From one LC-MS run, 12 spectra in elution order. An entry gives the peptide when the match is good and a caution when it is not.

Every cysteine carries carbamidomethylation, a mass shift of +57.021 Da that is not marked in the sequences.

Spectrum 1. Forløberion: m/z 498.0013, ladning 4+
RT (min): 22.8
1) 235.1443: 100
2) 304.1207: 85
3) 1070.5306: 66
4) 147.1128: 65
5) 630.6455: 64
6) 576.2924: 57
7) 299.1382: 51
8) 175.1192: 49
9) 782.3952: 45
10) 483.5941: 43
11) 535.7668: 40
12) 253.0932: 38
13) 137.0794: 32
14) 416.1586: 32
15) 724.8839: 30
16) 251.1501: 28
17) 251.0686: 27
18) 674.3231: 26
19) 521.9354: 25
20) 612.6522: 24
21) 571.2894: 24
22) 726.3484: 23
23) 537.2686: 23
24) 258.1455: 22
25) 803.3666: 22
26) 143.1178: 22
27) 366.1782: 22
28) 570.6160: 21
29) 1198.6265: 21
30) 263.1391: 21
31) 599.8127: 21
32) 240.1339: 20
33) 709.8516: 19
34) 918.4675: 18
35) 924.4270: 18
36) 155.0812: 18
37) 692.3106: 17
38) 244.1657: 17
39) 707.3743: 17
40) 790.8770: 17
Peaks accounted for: 147.1128 [y1 +K]; 537.2686 [y4 +NFE]; 674.3231 [y5 +H]; 803.3666 [y6 +E]; 1070.5306 [y9 +PGL]; 535.7668 [y9²⁺]; 1198.6265 [y10 +K]; 599.8127 [y10²⁺]; 724.8839 [y12²⁺ +HI]; 483.5941 [y12³⁺]; 782.3952 [y13²⁺ +D]; 521.9354 [y13³⁺]; 576.2924 [y14³⁺ +Y]; 630.6455 [y15³⁺ +Y]; 263.1391 [b2 +VY]; 258.1455 [y2-H2O]; 235.1443 [a2]; 155.0812 [int(PG)]; 251.1501 [int(HI)]; 253.0932 [int(DH)]; 366.1782 [int(DHI)]; 416.1586 [int(YDH)]
Call: VYYDHIKPGLEHNFEK 99%

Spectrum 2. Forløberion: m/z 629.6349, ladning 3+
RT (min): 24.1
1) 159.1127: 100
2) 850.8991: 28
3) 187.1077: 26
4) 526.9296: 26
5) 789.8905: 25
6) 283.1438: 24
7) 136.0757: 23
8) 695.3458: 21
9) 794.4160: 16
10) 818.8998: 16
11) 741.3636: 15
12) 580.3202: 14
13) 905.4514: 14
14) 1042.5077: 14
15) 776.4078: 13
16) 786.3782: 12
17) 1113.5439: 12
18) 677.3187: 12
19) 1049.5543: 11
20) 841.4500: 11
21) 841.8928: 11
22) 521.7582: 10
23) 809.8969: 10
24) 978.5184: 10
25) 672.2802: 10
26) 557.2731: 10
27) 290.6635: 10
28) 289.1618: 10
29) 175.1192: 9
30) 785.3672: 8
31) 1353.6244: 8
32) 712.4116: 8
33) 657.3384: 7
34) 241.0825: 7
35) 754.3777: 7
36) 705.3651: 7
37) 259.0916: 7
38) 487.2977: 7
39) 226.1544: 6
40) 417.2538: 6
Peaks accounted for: 175.1192 [y1 +R]; 776.4078 [b7]; 1353.6244 [b12]; 677.3187 [b12²⁺]
Call: EHLPLEGIFDSDDIMR 55%

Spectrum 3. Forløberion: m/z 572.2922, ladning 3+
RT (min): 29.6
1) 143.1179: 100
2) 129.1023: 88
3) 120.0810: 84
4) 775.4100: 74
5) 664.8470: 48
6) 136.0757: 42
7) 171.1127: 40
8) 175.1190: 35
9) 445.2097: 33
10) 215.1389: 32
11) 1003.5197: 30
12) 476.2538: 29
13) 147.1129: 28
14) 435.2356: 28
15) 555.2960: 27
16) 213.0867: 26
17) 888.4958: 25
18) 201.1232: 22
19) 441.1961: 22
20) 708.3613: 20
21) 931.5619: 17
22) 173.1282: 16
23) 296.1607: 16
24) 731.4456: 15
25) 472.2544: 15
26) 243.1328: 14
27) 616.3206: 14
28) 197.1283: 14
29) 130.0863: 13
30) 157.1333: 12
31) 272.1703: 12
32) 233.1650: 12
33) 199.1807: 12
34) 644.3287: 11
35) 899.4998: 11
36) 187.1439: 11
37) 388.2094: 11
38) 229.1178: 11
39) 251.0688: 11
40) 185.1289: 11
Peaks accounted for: 175.1190 [y1 +R]; 272.1703 [y2 +P]; 435.2356 [y3 +Y]; 775.4100 [y6 +PKD]; 388.2094 [y6²⁺]; 888.4958 [y7 +L]; 1003.5197 [y8 +D]; 616.3206 [y10²⁺ +DI]; 664.8470 [y11²⁺ +P]; 708.3613 [y12²⁺ +S]; 171.1127 [b2 +GL]; 143.1179 [a2]; 201.1232 [int(DI-CO)]; 213.0867 [int(PD)]; 215.1389 [int(LE-CO)]; 229.1178 [int(DI)]; 243.1328 [int(LE)]; 441.1961 [int(PDID)]; 136.0757 [imm(Y)]
Call: GLESPDIDLPKDYPR 99%

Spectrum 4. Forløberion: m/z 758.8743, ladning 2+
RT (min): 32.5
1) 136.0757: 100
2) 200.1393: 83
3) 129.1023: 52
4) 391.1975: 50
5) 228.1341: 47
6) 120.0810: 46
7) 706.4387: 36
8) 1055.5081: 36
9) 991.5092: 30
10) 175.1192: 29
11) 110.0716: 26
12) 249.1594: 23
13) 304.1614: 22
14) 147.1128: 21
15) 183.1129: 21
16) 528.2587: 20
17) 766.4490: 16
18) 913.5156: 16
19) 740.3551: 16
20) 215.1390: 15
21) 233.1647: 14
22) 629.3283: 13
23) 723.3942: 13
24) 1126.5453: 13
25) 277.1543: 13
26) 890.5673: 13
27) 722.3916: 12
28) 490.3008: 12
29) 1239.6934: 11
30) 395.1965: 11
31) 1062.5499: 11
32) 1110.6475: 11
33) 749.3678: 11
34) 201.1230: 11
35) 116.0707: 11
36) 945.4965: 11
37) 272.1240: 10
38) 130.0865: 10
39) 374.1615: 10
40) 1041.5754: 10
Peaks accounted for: 147.1128 [y1 +K]; 395.1965 [y3 +TM[+15.9949]]; 1055.5081 [y9]; 528.2587 [y9²⁺]; 1126.5453 [y10 +A]; 228.1341 [b2 +NL]; 391.1975 [b3 +Y]; 129.1023 [y1-H2O]; 130.0865 [y1-NH3]; 991.5092 [y9-CH4SO]; 1062.5499 [y10-CH4SO]; 200.1393 [a2]; 183.1129 [int(TV-H2O)]; 201.1230 [int(TV)]; 249.1594 [int(LY-CO)]; 277.1543 [int(LY)]; 120.0810 [imm(F)]; 136.0757 [imm(Y)]
Call: NLYAPFESTVTM[+15.9949]K 90%

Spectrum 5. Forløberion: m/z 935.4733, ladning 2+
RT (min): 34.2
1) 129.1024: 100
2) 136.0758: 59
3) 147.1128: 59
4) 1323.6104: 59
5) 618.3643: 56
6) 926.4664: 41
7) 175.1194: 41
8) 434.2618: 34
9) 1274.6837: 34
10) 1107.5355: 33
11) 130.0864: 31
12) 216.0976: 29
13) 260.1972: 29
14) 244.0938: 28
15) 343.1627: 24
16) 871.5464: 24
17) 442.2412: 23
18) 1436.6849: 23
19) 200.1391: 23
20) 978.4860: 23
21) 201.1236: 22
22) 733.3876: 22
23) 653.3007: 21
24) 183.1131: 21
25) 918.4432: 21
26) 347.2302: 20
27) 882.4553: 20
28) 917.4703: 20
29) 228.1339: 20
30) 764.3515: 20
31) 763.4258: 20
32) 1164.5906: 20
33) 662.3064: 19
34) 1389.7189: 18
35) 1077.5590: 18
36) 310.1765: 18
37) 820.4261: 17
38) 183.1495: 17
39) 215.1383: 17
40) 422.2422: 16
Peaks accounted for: 147.1128 [y1 +K]; 260.1972 [y2 +L]; 347.2302 [y3 +S]; 434.2618 [y4 +S]; 763.4258 [y7 +SEI]; 764.3515 [b6]; 978.4860 [b8 +TL]; 1107.5355 [b9 +E]; 1323.6104 [b11 +SE]; 662.3064 [b11²⁺]; 1436.6849 [b12 +I]; 129.1024 [y1-H2O]; 130.0864 [y1-NH3]; 653.3007 [b11-H2O²⁺]; 926.4664 [precursor-H2O²⁺]; 183.1131 [int(TV-H2O)]; 201.1236 [int(TV)]; 215.1383 [int(TL)]; 136.0758 [imm(Y)]
Call: YRDETVTLESEISSLK 99%
Probable co-eluting peptide: QVDFNTSSGLSDPVFGAK, 2+, precursor 934.96. Ions: 228.1339 [b2]; 343.1627 [b3]; 422.2422 [y4]; 618.3643 [y6]; 733.3876 [y7]; 820.4261 [y8]; 1077.5590 [y11]; 1164.5906 [y12]

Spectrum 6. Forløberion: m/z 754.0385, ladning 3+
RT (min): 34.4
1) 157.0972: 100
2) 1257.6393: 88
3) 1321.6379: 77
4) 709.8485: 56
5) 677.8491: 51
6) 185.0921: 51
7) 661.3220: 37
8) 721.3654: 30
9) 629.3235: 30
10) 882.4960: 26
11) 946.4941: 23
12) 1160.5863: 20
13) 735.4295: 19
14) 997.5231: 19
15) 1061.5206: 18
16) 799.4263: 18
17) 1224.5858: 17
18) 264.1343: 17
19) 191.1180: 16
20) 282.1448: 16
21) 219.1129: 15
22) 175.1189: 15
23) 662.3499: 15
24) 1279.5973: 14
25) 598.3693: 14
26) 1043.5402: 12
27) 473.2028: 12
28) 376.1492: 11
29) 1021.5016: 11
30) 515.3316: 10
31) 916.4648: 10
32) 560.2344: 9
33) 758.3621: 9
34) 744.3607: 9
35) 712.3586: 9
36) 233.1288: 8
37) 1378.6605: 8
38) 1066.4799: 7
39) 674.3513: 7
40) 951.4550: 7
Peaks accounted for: 175.1189 [y1 +R]; 674.3513 [y5]; 951.4550 [y7 +NY]; 1066.4799 [y8 +D]; 1279.5973 [y10 +NV]; 1378.6605 [y11 +V]; 758.3621 [y12²⁺ +H]; 1021.5016 [y17²⁺]; 219.1129 [b2 +FA]; 712.3586 [b13²⁺]; 191.1180 [a2]
Call: FALENGIHVNVDNYQELER 90%

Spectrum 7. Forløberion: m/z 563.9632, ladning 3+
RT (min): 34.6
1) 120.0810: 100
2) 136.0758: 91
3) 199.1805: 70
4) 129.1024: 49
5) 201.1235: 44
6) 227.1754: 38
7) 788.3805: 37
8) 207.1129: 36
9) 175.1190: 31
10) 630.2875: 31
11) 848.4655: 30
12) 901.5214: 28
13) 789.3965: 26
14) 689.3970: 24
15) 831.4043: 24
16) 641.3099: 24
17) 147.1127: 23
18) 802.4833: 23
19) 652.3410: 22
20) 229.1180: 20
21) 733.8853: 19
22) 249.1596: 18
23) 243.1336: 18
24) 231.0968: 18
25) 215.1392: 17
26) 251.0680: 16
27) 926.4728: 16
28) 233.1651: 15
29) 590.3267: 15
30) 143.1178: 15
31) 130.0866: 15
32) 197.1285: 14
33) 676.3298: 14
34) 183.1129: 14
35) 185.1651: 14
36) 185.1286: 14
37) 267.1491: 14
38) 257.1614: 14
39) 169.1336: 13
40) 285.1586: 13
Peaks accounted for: 175.1190 [y1 +R]; 641.3099 [y6]; 788.3805 [y7 +F]; 229.1180 [b2 +EV]; 676.3298 [b7]; 201.1235 [a2]; 120.0810 [imm(F)]; 136.0758 [imm(Y)]
Call: EVYLGGGIIFGHTGNR 90%

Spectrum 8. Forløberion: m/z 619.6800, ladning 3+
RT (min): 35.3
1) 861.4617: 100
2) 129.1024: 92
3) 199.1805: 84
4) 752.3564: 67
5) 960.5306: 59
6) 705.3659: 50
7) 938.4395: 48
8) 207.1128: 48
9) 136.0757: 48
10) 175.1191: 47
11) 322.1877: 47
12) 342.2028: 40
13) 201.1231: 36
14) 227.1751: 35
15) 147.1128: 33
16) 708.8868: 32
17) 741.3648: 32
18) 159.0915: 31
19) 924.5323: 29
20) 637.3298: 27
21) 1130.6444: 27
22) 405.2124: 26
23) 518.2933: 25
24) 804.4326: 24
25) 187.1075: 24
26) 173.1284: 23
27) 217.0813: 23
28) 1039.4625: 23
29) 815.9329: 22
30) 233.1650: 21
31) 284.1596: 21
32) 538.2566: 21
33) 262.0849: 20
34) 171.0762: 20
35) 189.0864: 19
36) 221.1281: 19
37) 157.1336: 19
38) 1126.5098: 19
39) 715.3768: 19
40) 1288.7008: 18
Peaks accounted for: 175.1191 [y1 +R]; 705.3659 [y5]; 804.4326 [y6 +V]; 861.4617 [y7 +G]; 960.5306 [y8 +V]; 1130.6444 [y10 +GL]; 1288.7008 [y12 +GT]; 708.8868 [y14²⁺ +GA]; 815.9329 [y16²⁺ +DV]; 227.1751 [b2 +IL]; 342.2028 [b3 +D]; 199.1805 [a2]
Call: ILDVGAGTGLVGVELCKR 99%

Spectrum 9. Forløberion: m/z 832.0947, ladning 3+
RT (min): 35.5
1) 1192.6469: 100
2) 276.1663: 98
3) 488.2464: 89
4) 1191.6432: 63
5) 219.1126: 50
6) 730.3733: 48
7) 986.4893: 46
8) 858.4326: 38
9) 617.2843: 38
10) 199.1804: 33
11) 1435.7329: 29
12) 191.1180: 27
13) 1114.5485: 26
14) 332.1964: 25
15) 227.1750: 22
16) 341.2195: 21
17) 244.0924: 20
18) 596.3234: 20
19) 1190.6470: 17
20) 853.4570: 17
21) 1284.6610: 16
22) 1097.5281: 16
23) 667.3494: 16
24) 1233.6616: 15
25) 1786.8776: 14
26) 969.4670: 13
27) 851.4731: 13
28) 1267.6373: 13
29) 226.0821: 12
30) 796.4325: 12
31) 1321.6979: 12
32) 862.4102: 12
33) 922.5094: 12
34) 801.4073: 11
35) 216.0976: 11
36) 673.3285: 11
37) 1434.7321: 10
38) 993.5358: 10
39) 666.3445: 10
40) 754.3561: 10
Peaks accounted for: 276.1663 [y2 +TR]; 488.2464 [y4 +PD]; 617.2843 [y5 +E]; 730.3733 [y6 +L]; 858.4326 [y7 +Q]; 986.4893 [y8 +Q]; 1114.5485 [y9 +Q]; 1284.6610 [y11 +GL]; 1786.8776 [y15]; 219.1126 [b2 +FA]; 332.1964 [b3 +I]; 1267.6373 [b11]; 969.4670 [y8-NH3]; 1097.5281 [y9-NH3]; 191.1180 [a2]; 673.3285 [int(PNYQGL)]
Call: FAIFTKPNYQGLQQQLEPDTR 99%

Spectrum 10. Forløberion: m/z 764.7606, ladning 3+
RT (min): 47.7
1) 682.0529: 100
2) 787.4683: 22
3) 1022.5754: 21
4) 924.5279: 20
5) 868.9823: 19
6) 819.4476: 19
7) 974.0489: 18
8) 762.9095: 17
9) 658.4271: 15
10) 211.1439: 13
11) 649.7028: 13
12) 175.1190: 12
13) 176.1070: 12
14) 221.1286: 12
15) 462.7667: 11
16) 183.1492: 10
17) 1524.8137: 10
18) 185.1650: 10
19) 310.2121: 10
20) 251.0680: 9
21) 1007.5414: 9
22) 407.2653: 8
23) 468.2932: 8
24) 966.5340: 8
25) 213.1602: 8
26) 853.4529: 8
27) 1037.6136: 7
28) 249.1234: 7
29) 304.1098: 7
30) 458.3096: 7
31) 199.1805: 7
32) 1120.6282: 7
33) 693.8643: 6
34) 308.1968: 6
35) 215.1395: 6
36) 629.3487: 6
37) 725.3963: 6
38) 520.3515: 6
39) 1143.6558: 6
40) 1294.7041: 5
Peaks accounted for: 175.1190 [y1 +R]; 458.3096 [y4 +GII]; 658.4271 [y6 +SL]; 787.4683 [y7 +E]; 924.5279 [y8 +H]; 462.7667 [y8²⁺]; 1037.6136 [y9 +L]; 1294.7041 [y11 +EQ]; 1524.8137 [y13 +TE]; 762.9095 [y13²⁺]; 819.4476 [y14²⁺ +I]; 868.9823 [y15²⁺ +V]; 974.0489 [y17²⁺ +PL]; 649.7028 [y17³⁺]; 1022.5754 [y18²⁺ +P]; 682.0529 [y18³⁺]; 249.1234 [b2 +FT]; 221.1286 [a2]; 183.1492 [int(PL-CO)]; 185.1650 [int(LV-CO)]; 211.1439 [int(PL)]; 213.1602 [int(LV)]; 215.1395 [int(IT)]; 308.1968 [int(PPL)]; 310.2121 [int(PLV)]; 407.2653 [int(PPLV)]; 520.3515 [int(PPLVI)]
Call: FTPPLVITEEQLHESLGIIR 99%

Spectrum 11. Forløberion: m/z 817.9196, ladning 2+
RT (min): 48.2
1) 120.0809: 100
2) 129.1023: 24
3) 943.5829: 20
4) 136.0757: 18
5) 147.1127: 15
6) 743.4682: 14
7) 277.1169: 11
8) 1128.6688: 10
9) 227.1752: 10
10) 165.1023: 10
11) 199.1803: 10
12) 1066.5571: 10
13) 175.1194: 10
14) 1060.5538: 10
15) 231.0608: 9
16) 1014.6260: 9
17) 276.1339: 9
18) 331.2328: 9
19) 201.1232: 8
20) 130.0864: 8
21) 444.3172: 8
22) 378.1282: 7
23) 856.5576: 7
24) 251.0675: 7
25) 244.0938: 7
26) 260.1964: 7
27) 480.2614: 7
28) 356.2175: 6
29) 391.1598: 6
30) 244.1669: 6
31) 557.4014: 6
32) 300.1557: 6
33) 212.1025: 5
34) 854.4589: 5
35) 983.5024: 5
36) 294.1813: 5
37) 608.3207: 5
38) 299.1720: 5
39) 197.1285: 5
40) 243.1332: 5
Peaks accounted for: 147.1127 [y1 +K]; 260.1964 [y2 +L]; 331.2328 [y3 +A]; 444.3172 [y4 +L]; 557.4014 [y5 +I]; 743.4682 [y7 +AD]; 856.5576 [y8 +L]; 943.5829 [y9 +S]; 1014.6260 [y10 +A]; 1128.6688 [y11 +N]; 231.0608 [b2 +DD]; 378.1282 [b3 +F]; 129.1023 [y1-H2O]; 130.0864 [y1-NH3]; 199.1803 [int(IL-CO)]; 201.1232 [int(SL)]; 227.1752 [int(IL)]; 244.0938 [int(EN)]; 277.1169 [int(FE)]; 300.1557 [int(LAD)]; 391.1598 [int(FEN)]; 120.0809 [imm(F)]
Call: DDFENASLADILALK 99%

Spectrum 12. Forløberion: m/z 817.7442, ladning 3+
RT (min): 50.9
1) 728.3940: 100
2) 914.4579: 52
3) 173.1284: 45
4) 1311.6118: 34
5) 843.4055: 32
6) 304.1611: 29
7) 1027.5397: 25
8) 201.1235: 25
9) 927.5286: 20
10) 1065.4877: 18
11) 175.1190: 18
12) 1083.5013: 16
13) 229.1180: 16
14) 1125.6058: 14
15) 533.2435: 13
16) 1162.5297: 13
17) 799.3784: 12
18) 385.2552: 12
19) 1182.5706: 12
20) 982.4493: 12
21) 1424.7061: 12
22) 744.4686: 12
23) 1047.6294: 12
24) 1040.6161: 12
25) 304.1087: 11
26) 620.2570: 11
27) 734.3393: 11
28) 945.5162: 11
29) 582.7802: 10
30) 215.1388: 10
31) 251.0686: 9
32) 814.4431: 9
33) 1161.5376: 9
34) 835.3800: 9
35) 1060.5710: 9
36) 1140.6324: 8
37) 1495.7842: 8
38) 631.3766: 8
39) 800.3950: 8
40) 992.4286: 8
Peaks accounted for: 175.1190 [y1 +R]; 304.1611 [y2 +E]; 728.3940 [y6]; 914.4579 [y8 +AD]; 1027.5397 [y9 +L]; 1140.6324 [y10 +L]; 734.3393 [b6]; 835.3800 [b7 +T]; 982.4493 [b8 +F]; 1083.5013 [b9 +T]; 1182.5706 [b10 +V]; 1311.6118 [b11 +E]; 1424.7061 [b12 +L]; 1065.4877 [b9-H2O]; 533.2435 [b9-H2O²⁺]; 582.7802 [b10-H2O²⁺]; 173.1284 [int(TV-CO)]; 201.1235 [int(TV)]; 229.1180 [int(VE)]
Call: KVDDFETFTVELLADPVIDER 99%

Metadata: Derived from Pocillopora acuta. Conditions of this sample: material: whole larvae (pool of 10); time: planula larva. Cleavage enzyme: trypsin. Fragment spectra were generated by HCD and measured on Q Exactive HF.